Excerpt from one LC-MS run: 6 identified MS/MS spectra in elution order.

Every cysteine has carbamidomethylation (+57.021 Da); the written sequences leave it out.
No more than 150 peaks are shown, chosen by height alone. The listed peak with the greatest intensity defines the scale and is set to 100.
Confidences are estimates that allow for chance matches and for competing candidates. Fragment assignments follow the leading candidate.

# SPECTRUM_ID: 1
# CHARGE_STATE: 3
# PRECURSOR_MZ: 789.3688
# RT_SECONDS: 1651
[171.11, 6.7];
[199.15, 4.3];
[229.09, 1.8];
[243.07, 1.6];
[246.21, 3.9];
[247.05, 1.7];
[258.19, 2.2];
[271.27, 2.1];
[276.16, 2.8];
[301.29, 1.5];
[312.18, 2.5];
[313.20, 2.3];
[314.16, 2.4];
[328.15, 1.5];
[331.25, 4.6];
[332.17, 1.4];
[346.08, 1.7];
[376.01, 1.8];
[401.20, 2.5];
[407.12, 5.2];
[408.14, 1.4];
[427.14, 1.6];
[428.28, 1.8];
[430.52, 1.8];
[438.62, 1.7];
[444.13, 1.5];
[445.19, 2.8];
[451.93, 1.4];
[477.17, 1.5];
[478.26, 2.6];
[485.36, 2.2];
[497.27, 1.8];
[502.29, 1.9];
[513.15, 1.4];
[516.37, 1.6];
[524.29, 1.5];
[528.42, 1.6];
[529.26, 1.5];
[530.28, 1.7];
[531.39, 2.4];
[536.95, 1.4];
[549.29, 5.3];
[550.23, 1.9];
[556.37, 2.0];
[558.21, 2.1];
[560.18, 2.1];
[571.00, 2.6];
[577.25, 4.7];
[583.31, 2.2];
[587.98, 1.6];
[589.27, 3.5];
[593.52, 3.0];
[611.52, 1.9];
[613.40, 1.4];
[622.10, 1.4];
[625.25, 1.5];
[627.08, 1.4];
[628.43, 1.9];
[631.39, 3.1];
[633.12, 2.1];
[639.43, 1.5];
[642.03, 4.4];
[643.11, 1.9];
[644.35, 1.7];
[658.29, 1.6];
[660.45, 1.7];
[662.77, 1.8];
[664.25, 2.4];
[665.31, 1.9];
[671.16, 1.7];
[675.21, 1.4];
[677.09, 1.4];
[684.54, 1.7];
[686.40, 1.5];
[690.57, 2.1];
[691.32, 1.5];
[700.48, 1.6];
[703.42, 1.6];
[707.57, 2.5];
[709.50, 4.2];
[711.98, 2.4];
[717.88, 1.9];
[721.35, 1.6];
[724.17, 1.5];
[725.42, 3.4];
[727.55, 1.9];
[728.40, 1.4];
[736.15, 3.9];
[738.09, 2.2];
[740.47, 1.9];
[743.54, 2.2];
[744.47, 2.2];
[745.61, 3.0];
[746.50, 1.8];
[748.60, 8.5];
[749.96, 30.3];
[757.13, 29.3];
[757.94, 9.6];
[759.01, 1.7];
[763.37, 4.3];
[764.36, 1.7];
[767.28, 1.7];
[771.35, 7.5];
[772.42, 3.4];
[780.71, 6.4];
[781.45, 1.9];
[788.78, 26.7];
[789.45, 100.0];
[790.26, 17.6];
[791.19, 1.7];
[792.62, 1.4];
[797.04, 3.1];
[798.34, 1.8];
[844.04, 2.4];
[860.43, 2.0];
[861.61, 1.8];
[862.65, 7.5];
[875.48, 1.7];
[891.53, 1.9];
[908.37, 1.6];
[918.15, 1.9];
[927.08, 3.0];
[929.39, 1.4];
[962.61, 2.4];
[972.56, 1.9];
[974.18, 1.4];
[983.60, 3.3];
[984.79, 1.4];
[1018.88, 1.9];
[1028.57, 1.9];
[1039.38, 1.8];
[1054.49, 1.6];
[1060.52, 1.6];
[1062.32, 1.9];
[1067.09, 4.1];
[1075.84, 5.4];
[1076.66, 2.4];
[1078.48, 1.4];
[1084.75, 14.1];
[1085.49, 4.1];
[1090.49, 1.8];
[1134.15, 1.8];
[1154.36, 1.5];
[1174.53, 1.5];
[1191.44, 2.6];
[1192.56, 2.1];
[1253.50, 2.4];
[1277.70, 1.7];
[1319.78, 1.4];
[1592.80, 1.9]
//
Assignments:
- y2 +EK, 276.16
- y3 +M, 407.12
- y4 +A, 478.26
- y5 +A, 549.29
- y6 +D, 664.25
- y7 +V, 763.37
- y8 +Q, 891.53
- y9 +A, 962.61
- y10 +Q, 1090.49
- y11 +T, 1191.44
- y12 +K, 1319.78
- y15 +TGD, 1592.80
- y15++, 797.04
- y16++ +M, 862.65
- y18++ +NQ, 983.60
- y20++ +DS, 1084.75
- b2 +VV, 199.15
- b3 +D, 314.16
- b4 +S, 401.20
- b8, 875.48
- a2, 171.11
- y3 M+1, 408.14
- y5 M+1, 550.23
- y7 M+1, 764.36
- y11 M+1, 1192.56
Plausible peptides:
  VVDSNQMTGDKTQAQVDAAMEK (99%)
Explained intensity: 15% | Measured neutral mass: 2365.085 Da | Stretches of unproven order: N5-Q6, G9-D10, E21-K22

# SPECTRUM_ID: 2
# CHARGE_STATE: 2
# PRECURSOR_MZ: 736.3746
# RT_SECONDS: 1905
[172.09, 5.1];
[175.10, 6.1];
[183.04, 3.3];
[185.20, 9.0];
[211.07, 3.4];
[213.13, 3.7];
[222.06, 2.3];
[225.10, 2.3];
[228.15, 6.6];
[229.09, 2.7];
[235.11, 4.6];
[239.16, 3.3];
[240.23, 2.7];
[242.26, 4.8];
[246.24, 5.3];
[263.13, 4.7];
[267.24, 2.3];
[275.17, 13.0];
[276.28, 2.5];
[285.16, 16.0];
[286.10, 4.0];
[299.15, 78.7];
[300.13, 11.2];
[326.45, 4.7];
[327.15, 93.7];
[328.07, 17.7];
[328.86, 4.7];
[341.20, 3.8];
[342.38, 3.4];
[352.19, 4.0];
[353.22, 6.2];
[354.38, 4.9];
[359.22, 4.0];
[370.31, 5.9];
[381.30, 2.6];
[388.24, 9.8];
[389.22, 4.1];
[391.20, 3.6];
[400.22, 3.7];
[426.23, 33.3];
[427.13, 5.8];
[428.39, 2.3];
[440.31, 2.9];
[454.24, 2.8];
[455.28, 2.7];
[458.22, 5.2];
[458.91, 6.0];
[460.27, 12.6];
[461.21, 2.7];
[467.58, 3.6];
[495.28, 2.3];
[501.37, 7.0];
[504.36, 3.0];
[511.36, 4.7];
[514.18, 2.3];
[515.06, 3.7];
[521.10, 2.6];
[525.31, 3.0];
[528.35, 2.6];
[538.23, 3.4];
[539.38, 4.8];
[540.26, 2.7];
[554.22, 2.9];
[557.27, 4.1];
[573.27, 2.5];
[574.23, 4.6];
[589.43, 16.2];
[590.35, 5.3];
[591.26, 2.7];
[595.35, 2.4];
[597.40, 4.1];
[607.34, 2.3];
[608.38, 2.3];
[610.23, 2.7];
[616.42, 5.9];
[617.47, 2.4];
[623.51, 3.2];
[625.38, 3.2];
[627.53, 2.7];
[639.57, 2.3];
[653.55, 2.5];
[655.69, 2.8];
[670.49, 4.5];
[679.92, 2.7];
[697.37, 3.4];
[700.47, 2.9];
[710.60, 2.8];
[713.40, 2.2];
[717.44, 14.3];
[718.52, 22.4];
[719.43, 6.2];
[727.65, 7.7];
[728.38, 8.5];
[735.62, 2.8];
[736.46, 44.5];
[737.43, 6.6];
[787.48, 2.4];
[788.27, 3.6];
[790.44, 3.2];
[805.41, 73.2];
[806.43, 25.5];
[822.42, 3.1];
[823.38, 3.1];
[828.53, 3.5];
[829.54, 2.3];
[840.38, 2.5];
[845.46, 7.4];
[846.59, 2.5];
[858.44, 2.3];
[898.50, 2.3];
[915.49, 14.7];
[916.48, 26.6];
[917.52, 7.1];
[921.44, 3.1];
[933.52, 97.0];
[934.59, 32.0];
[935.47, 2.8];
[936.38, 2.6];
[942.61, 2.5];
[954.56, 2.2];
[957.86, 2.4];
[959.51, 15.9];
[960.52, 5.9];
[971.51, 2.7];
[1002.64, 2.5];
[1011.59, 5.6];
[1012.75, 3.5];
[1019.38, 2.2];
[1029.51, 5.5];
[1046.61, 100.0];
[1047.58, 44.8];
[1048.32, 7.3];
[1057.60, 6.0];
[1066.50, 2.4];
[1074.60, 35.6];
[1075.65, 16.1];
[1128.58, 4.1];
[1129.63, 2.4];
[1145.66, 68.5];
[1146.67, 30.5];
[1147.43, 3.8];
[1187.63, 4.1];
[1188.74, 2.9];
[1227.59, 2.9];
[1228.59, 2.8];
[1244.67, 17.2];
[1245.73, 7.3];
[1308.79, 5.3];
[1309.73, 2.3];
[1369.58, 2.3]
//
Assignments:
- y1 +R, 175.10
- y2 +A, 246.24
- y3 +L, 359.22
- y4 +T, 460.27
- y5 +E, 589.43
- y6 +E, 718.52
- y7 +S, 805.41
- y8 +Q, 933.52
- y9 +I, 1046.61
- y10 +V, 1145.66
- y11 +Y, 1308.79
- b2 +YY, 327.15
- b3 +V, 426.23
- b4 +I, 539.38
- y2-H2O, 228.15
- y7-H2O, 787.48
- y8-H2O, 915.49
- y8-NH3, 916.48
- y10-NH3, 1128.58
- a2, 299.15
- a4, 511.36
- b3 M+1, 427.13
- y4 M+1, 461.21
- y5 M+1, 590.35
- y6 M+1, 719.43
- y7 M+1, 806.43
- y8-NH3 M+1, 917.52
- y8 M+1, 934.59
- y9 M+1, 1047.58
- y10-NH3 M+1, 1129.63
- y10 M+1, 1146.67
- y11 M+1, 1309.73
Plausible peptides:
  YYVIQSEETLAR (99%)
Explained intensity: 58% | Measured neutral mass: 1470.735 Da | Stretches of unproven order: none

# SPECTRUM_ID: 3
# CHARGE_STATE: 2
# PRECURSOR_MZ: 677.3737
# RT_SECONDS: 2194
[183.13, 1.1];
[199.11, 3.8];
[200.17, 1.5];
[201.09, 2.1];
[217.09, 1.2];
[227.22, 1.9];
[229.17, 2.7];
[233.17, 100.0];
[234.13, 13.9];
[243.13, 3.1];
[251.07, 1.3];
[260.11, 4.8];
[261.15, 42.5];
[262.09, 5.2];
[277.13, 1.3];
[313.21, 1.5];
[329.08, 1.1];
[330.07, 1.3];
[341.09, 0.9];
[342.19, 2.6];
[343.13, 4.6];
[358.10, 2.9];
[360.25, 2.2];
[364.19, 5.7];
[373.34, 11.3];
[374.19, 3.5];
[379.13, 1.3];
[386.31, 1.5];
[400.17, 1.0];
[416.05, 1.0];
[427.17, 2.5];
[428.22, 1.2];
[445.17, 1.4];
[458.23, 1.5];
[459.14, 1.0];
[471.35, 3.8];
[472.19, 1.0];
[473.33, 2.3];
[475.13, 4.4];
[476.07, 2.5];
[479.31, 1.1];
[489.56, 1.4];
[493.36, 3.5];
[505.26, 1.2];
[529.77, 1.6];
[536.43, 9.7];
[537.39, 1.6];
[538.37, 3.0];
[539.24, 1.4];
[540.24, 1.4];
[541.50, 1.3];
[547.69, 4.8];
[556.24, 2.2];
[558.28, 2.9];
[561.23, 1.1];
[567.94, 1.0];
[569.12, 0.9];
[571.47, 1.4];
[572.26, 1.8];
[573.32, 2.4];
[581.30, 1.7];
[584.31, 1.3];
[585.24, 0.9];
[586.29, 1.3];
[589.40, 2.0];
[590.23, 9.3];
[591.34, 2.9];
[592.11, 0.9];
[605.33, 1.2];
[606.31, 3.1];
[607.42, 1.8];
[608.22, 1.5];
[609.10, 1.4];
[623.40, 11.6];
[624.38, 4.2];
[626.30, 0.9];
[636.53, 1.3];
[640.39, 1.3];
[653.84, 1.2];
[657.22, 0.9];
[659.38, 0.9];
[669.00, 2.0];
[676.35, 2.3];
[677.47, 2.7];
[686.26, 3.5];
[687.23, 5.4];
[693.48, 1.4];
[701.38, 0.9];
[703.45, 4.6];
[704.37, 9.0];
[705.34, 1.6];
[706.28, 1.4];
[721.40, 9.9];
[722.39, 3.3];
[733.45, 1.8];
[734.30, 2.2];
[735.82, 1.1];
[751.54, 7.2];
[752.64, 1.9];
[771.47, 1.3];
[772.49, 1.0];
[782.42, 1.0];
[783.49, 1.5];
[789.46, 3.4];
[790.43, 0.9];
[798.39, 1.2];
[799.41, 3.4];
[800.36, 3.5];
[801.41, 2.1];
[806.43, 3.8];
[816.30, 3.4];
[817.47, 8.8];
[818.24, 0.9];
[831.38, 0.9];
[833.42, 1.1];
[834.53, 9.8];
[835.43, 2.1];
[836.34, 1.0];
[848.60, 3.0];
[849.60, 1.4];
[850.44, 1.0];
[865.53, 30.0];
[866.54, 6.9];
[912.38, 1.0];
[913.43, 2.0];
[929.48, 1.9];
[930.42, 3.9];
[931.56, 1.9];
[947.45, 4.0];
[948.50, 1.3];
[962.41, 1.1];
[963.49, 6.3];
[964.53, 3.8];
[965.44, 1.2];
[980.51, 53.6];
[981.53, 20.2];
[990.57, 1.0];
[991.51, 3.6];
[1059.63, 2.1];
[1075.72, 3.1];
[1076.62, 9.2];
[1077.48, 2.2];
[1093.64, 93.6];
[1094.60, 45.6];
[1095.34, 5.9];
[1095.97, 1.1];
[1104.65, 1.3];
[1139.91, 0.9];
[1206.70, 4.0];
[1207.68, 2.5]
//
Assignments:
- y3 +LIK, 373.34
- y4 +Y, 536.43
- y5 +S, 623.40
- y6 +Q, 751.54
- y7 +N, 865.53
- y8 +D, 980.51
- y9 +L, 1093.64
- y10 +I, 1206.70
- b2 +FI, 261.15
- b8, 981.53
- b10 +LI, 1207.68
- y9-H2O, 1075.72
- b4-H2O, 471.35
- b7-H2O, 800.36
- a2, 233.17
- a6, 703.45
- b9-H2O or y9-NH3, 1076.62
- b4-H2O M+1, 472.19
- y4 M+1, 537.39
- y5 M+1, 624.38
- y6 M+1, 752.64
- y7 M+1, 866.54
Plausible peptides:
  FILDNQSYLIK (99%)
Explained intensity: 54% | Measured neutral mass: 1352.733 Da | Stretches of unproven order: none

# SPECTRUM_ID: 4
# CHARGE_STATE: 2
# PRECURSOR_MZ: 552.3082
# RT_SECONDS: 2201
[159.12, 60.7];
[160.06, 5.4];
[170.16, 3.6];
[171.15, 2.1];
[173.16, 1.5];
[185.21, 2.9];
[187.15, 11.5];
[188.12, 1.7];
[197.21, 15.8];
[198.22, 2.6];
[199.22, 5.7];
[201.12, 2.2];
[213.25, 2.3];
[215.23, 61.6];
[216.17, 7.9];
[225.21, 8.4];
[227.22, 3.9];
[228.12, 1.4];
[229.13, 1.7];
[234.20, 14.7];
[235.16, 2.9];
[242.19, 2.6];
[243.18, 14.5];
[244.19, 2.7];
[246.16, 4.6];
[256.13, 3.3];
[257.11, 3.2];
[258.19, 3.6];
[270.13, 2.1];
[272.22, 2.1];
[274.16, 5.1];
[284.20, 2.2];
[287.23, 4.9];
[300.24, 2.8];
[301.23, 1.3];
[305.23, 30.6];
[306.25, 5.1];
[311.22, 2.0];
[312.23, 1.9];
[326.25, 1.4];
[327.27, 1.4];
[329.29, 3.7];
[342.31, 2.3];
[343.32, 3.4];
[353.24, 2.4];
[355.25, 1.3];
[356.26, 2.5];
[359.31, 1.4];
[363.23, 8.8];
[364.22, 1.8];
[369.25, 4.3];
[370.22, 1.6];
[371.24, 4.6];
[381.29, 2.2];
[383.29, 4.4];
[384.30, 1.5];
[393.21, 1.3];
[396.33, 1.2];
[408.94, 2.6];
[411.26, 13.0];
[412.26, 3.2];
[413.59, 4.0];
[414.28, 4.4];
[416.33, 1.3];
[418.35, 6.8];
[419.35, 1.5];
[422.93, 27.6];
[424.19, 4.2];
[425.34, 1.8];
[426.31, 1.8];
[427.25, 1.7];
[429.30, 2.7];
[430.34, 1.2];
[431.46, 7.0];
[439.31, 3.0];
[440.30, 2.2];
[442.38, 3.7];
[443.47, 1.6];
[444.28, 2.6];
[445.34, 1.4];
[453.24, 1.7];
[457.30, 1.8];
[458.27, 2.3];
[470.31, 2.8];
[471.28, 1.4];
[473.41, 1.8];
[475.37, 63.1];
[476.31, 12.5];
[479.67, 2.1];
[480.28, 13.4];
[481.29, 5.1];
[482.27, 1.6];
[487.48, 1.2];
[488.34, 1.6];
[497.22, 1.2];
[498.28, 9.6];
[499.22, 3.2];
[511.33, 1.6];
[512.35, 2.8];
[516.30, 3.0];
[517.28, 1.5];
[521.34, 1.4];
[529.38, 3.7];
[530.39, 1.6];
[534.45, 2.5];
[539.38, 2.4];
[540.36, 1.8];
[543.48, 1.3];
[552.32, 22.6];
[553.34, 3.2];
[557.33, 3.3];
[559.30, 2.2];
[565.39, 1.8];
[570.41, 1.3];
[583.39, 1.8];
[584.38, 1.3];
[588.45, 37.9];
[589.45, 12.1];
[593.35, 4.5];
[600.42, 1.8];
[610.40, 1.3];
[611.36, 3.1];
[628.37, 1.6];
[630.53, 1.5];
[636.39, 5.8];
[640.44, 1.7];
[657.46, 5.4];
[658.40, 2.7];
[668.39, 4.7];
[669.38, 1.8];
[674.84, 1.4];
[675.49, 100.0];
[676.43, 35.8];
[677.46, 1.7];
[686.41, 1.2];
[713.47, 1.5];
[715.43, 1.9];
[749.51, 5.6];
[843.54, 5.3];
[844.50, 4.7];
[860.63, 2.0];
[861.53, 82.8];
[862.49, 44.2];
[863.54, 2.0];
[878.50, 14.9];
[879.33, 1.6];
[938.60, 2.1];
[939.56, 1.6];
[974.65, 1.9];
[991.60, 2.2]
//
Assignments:
- y2 +SK, 234.20
- y3 +A, 305.23
- y4 +I, 418.35
- y5 +G, 475.37
- y6 +L, 588.45
- y7 +S, 675.49
- y8 +W, 861.53
- b2 +EL, 243.18
- b3 +W, 429.30
- b4 +S, 516.30
- y3-H2O, 287.23
- y5-NH3, 458.27
- y7-H2O, 657.46
- y8-H2O, 843.54
- b2-H2O, 225.21
- b3-H2O, 411.26
- b4-H2O, 498.28
- b5-H2O, 611.36
- b6-H2O, 668.39
- a2, 215.23
- W immonium, 159.12
- b3-H2O M+1, 412.26
- y4 M+1, 419.35
- y5 M+1, 476.31
- b4-H2O M+1, 499.22
- y6 M+1, 589.45
- b6-H2O M+1, 669.38
- y7 M+1, 676.43
- y8 M+1, 862.49
Plausible peptides:
  ELWSLGIASK (99%)
Explained intensity: 62% | Measured neutral mass: 1102.602 Da | Stretches of unproven order: E1-L2, S9-K10

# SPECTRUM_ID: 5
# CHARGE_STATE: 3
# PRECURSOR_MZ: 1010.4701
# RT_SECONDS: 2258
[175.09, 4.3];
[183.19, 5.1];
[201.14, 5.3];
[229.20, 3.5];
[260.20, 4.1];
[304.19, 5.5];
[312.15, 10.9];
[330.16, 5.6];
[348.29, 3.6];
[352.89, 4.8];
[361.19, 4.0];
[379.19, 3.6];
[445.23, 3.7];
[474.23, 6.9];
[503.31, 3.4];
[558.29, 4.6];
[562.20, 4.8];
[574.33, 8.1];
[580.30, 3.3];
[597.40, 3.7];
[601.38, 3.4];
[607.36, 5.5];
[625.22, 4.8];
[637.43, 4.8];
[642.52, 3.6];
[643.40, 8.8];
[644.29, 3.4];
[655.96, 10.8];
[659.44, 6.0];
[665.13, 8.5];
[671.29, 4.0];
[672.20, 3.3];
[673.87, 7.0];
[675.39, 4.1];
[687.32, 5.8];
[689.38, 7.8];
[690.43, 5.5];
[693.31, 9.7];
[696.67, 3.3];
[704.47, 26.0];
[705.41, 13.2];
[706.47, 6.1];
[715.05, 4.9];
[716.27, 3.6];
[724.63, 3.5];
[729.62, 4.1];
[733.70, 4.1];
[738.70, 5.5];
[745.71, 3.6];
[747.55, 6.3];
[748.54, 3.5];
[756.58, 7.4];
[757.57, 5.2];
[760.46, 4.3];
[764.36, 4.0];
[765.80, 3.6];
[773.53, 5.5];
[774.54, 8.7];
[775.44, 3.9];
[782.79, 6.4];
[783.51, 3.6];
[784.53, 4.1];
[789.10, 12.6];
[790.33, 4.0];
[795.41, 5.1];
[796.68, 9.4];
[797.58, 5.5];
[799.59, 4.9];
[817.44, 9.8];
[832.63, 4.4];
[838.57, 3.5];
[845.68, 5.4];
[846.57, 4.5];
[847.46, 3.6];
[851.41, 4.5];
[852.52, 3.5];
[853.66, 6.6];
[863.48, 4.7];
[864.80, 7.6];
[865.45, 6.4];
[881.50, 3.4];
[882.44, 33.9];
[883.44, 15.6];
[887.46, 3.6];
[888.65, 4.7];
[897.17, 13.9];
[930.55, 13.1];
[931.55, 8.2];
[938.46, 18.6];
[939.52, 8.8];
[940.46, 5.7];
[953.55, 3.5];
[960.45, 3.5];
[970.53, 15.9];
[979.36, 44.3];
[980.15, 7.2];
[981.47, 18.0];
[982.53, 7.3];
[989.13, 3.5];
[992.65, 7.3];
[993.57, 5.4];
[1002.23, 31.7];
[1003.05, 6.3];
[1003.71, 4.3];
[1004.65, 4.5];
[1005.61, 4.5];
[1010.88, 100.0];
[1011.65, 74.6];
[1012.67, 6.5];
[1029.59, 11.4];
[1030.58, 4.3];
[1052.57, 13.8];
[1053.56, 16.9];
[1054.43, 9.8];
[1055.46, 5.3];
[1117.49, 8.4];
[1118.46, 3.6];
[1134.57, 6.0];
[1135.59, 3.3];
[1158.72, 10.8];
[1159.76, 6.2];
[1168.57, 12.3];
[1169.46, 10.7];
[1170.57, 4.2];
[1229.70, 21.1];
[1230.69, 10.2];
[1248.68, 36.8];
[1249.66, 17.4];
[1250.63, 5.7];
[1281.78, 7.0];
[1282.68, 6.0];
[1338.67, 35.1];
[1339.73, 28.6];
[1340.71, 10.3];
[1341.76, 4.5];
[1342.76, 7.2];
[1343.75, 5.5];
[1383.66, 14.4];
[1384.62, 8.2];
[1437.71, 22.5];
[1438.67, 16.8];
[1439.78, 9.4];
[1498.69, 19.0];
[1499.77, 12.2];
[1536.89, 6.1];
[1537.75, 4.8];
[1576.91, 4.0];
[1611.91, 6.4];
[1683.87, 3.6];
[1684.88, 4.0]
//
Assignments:
- y1 +R, 175.09
- y3 +GF, 379.19
- y5 +PM, 607.36
- y6 +P, 704.47
- y6++, 352.89
- y7 +F, 851.41
- y8 +S, 938.46
- y9 +D, 1053.56
- y10 +D, 1168.57
- y12 +GL, 1338.67
- y13 +V, 1437.71
- y15 +FV, 1683.87
- b4, 474.23
- b6++ +NA, 330.16
- b8 +NN, 887.46
- b10 +DD, 1117.49
- b12++ +KT, 673.87
- b13++ +F, 747.55
- b18++, 989.13
- y3-H2O, 361.19
- y6-NH3, 687.32
- p-H2O+++, 1004.65
- y6 M+1, 705.41
- y8 M+1, 939.52
- y9 M+1, 1054.43
- b10 M+1, 1118.46
- y10 M+1, 1169.46
- y12 M+1, 1339.73
- y13 M+1, 1438.67
- y15 M+1, 1684.88
Plausible peptides:
  KTEDNANNDDKTFVVGLDDSFPPMGFR (99%)
Explained intensity: 22% | Measured neutral mass: 3028.388 Da | Stretches of unproven order: K1-D4, N5-A6, K11-T12, G16-L17, P23-M24, G25-F26

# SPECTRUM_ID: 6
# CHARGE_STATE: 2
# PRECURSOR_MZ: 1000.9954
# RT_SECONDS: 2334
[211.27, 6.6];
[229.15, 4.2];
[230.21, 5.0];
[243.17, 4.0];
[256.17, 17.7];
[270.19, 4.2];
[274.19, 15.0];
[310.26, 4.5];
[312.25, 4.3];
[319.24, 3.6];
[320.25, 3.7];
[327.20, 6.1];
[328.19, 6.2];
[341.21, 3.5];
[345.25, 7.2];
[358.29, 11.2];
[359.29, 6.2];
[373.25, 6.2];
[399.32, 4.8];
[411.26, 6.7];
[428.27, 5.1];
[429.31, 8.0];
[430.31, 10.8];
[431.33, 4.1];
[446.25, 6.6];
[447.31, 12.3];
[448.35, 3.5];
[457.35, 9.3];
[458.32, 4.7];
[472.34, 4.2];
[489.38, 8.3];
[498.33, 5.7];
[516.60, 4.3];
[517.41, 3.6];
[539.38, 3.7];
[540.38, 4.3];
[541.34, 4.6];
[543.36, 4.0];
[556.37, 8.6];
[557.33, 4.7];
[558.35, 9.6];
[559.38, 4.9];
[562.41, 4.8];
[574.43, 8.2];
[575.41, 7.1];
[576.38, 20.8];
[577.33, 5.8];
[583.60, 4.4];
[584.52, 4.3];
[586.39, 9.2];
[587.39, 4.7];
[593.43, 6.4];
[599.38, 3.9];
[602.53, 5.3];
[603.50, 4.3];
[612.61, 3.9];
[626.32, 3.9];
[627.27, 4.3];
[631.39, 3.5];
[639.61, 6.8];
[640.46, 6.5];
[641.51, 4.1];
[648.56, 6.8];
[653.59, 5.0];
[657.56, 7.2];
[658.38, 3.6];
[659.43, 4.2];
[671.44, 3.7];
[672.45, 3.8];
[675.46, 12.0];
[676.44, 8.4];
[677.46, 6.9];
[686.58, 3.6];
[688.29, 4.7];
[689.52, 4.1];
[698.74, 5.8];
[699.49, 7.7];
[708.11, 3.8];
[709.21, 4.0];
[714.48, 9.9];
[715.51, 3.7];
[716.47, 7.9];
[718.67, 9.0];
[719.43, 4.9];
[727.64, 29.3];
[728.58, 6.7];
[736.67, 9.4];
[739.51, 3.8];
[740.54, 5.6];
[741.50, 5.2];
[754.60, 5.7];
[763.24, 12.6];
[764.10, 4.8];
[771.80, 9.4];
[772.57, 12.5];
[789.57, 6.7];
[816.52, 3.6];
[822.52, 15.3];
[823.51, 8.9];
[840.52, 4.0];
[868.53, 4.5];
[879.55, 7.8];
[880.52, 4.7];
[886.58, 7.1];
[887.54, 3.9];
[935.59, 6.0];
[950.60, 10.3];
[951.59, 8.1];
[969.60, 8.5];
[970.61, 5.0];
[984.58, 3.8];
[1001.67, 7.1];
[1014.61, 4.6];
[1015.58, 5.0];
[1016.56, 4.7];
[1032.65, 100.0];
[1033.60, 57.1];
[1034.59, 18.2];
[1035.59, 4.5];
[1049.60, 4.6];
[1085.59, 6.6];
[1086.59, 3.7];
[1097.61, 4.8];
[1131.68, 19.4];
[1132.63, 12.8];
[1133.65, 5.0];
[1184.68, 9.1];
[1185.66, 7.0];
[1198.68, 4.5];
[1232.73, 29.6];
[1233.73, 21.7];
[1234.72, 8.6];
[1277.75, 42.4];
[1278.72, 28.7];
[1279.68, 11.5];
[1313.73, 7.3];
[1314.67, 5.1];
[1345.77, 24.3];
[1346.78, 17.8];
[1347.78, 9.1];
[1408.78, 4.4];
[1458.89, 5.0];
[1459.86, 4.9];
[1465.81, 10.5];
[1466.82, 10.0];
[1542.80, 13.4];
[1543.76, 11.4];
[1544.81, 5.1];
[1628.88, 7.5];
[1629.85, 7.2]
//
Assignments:
- y5, 489.38
- y7 +NI, 716.47
- y8 +Y, 879.55
- y9 +A, 950.60
- y10 +V, 1049.60
- y12 +PM, 1277.75
- y13 +M, 1408.78
- y14 +G, 1465.81
- y15 +Y, 1628.88
- b3 +SSV, 274.19
- b4 +V, 373.25
- b6 +YG, 593.43
- y10-NH3, 1032.65
- b3-H2O, 256.17
- a4, 345.25
- y8 M+1, 880.52
- y10-NH3 M+1, 1033.60
- y12 M+1, 1278.72
- y14 M+1, 1466.82
- y15 M+1, 1629.85
Plausible peptides:
  SSVVYGMPMVAYNIGAVDK (99%)
Explained intensity: 28% | Measured neutral mass: 1999.976 Da | Stretches of unproven order: S1-V3, P8-M9, N13-I14, G15-K19

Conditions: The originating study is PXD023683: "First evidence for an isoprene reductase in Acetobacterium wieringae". Experimental condition: organism: enrichment culture (Acetobacterium wieringae and Comamonas sp.); material: cells; medium: H2/bicarbonate minimal medium; treatment: isoprene; time: 10 days. Peptides were produced with trypsin as the protease. Instrument and fragmentation method: Orbitrap Fusion Lumos, HCD. Fragment masses are of low resolution, good to about 0.5 m/z.